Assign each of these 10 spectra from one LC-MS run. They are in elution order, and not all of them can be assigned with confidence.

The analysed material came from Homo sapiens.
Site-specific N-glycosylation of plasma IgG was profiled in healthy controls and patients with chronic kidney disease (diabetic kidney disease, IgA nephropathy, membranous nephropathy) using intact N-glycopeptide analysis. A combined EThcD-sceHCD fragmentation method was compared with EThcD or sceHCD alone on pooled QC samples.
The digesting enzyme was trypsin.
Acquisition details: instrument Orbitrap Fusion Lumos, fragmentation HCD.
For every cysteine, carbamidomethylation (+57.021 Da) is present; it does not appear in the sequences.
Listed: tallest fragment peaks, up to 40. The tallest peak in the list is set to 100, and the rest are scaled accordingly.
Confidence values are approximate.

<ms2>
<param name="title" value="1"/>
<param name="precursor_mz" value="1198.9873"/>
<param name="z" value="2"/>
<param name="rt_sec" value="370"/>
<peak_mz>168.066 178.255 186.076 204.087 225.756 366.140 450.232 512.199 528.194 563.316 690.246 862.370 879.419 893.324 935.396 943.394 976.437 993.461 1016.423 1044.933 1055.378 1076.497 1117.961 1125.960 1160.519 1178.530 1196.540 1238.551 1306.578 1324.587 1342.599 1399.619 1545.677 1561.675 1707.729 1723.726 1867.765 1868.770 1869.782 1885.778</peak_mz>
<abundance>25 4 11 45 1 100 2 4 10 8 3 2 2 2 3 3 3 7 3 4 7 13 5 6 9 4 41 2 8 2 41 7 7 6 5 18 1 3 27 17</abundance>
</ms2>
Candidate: N[Glycan:HexNAc3Hex4Fuc1]NSDISSTR
Match probability: 90%
Alternative assignments: n/a
Modifications: an N-glycan of composition HexNAc3Hex4Fuc1 on N1
Formula: C91H153N17O57
Share of listed intensity explained: 75%
Peak annotations:
168.07  HexNAc-2H2O
186.08  HexNAc-H2O
204.09  HexNAc
366.14  HexHexNAc
450.23  y4
512.20  HexHexNAcFuc
528.19  Hex2HexNAc
563.32  y5
862.37  Y4++
879.42  y8
943.39  Y5++
993.46  Y0
1196.54  Y1
1342.60  Y1+Fuc
1399.62  Y2
1545.68  Y2+Fuc
1561.68  Y3
1723.73  Y4
1885.78  Y5

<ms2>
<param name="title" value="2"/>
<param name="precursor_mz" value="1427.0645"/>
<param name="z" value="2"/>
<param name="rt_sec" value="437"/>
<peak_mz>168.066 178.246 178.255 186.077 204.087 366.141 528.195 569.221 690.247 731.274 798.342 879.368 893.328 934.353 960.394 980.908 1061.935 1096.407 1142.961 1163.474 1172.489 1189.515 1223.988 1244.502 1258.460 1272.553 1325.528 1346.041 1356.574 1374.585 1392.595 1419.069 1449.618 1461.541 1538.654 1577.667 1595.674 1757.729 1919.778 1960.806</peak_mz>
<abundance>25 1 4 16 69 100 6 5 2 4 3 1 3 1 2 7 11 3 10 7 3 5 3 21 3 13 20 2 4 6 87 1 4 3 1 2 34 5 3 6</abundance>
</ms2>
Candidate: not identified

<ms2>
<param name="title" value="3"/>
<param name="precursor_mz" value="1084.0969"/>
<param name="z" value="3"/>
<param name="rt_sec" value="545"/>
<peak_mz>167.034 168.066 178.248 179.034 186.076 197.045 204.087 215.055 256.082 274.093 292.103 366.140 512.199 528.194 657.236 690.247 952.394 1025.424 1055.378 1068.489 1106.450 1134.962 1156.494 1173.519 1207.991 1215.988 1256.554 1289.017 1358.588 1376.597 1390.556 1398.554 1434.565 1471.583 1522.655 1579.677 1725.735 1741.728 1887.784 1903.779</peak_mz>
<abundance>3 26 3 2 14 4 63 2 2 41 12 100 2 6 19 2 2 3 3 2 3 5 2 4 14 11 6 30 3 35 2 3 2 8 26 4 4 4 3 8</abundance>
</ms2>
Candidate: no reliable match

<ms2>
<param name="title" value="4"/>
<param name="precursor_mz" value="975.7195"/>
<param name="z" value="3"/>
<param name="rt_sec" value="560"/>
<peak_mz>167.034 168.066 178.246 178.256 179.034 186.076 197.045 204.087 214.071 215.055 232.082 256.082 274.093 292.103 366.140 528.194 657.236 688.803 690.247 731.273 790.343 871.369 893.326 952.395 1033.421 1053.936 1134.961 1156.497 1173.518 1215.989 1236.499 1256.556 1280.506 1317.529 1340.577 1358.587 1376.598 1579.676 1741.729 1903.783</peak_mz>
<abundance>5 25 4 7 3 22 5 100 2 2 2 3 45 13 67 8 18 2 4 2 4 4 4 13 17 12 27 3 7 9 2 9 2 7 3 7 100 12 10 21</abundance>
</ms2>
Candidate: no confident match

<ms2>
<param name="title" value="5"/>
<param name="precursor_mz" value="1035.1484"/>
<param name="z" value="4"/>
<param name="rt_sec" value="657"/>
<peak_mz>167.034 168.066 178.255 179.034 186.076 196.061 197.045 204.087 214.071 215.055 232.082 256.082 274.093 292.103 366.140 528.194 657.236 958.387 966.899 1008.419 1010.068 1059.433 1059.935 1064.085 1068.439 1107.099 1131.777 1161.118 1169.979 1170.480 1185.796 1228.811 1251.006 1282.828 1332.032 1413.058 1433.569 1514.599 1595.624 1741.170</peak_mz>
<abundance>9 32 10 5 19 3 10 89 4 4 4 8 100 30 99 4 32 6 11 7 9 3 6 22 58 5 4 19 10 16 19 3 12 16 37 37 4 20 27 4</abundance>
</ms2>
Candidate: unassigned

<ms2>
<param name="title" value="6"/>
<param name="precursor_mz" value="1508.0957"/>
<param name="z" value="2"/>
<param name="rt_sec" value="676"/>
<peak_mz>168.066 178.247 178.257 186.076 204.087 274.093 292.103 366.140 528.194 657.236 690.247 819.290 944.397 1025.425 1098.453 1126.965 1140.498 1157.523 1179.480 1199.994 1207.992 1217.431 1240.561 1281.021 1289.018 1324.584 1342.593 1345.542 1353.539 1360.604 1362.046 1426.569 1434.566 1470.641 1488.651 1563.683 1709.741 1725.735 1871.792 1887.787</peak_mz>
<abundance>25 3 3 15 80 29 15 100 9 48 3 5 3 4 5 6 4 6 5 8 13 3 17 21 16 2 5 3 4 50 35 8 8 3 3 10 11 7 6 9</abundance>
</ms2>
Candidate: none found

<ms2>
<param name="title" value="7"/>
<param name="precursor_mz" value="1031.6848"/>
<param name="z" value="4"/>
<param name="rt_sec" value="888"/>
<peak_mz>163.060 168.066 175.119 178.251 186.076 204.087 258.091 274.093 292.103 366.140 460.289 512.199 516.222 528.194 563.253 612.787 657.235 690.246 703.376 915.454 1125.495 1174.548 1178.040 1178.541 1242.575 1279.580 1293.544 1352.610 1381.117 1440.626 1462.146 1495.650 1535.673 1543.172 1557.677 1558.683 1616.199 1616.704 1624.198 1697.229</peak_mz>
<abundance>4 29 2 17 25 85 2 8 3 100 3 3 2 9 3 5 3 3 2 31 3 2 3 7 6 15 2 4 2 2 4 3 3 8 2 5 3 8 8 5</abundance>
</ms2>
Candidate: GLTFQQNASSM[Oxidation]CVPDQDTAIR plus an N-glycan near 1769 Da; its composition is open
Match probability: 90%
Alternative assignments: n/a
Peak annotations:
168.07  HexNAc-2H2O
175.12  y1
186.08  HexNAc-H2O
204.09  HexNAc
366.14  HexHexNAc
460.29  y4
512.20  HexHexNAcFuc
528.19  Hex2HexNAc
703.38  y6
915.45  y8
1174.55  y10
1178.04  Y0++
1178.54  Y0++ M+1
1279.58  Y1++
1352.61  Y1+Fuc++
1381.12  Y2++
1440.63  b13
1462.15  Y3++
1495.65  y13
1543.17  Y4++
1624.20  Y5++

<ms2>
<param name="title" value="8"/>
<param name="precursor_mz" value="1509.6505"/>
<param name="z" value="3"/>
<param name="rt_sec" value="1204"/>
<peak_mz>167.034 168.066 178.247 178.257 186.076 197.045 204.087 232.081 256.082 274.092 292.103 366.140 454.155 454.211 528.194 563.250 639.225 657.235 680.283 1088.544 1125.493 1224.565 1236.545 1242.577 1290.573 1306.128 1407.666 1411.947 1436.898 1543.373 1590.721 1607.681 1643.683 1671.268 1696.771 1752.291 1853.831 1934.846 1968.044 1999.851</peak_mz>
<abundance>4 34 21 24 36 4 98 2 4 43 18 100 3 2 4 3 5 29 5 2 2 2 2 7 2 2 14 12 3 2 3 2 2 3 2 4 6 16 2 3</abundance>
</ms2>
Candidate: unassigned

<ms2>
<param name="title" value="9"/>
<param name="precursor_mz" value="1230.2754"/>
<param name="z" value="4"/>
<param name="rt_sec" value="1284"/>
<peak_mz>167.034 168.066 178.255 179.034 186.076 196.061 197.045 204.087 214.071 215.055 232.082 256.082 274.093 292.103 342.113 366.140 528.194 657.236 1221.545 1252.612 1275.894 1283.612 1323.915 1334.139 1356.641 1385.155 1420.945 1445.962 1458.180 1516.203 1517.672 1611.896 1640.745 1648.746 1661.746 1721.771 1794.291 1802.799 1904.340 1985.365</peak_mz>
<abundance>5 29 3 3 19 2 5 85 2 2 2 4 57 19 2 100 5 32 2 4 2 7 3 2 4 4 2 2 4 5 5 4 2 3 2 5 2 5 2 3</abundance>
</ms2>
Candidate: unknown

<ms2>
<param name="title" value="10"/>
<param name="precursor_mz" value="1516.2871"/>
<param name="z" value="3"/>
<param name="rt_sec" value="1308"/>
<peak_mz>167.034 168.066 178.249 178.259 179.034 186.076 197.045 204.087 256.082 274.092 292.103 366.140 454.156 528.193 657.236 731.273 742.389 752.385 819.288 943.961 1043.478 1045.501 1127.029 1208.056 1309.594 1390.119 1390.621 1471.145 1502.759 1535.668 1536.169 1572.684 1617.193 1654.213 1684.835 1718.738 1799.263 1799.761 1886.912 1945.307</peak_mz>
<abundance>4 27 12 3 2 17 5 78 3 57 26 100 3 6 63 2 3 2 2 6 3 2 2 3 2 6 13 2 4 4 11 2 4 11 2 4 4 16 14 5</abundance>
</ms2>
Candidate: no reliable match